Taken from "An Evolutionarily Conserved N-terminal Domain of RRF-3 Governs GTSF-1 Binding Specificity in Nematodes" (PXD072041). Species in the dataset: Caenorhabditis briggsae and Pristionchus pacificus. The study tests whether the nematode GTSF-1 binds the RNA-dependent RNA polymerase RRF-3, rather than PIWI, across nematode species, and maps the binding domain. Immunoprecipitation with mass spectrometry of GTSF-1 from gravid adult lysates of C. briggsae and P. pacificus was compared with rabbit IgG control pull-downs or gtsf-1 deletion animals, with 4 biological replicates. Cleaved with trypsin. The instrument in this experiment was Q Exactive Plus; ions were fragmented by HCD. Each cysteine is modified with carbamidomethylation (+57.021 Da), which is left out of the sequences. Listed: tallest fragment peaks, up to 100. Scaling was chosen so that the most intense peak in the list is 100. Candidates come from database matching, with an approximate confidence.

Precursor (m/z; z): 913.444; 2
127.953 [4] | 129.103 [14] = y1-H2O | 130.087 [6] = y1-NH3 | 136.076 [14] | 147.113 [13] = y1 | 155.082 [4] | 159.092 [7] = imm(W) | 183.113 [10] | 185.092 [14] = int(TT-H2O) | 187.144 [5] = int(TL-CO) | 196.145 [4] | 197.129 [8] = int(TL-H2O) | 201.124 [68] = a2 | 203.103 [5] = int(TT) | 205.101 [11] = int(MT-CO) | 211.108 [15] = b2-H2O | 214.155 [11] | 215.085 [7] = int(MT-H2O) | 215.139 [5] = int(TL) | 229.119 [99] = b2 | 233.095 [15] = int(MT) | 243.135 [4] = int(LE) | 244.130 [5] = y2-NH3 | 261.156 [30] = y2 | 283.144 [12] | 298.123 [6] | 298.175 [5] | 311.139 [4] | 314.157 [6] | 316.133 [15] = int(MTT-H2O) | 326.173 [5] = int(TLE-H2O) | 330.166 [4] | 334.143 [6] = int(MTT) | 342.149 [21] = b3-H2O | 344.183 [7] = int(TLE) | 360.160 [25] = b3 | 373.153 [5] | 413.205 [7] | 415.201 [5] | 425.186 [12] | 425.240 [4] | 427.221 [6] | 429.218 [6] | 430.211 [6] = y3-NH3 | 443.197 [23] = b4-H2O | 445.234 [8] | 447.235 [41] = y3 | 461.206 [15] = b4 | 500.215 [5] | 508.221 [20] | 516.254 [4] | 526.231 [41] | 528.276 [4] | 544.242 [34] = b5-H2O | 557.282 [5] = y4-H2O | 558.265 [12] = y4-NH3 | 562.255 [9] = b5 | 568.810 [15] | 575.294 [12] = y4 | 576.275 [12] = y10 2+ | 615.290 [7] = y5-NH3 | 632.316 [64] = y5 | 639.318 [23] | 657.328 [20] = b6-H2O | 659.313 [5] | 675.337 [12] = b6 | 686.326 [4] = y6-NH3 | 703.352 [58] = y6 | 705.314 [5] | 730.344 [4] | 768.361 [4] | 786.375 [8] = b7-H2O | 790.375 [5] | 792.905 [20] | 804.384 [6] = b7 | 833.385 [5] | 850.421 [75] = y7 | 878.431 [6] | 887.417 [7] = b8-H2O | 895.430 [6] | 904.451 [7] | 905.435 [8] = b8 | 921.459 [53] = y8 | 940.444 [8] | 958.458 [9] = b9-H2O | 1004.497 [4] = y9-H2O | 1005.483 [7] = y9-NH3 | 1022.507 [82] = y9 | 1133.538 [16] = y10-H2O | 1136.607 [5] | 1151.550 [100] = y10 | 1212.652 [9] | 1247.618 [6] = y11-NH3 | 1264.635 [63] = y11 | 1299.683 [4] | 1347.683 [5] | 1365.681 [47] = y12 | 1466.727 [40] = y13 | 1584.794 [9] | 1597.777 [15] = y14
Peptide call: EVMTTLETAFAGQWNK, probability 99%
Theoretical neutral mass: 1824.8716 Da
Share of listed intensity explained: 78%
Order not shown by the fragments: E1-V2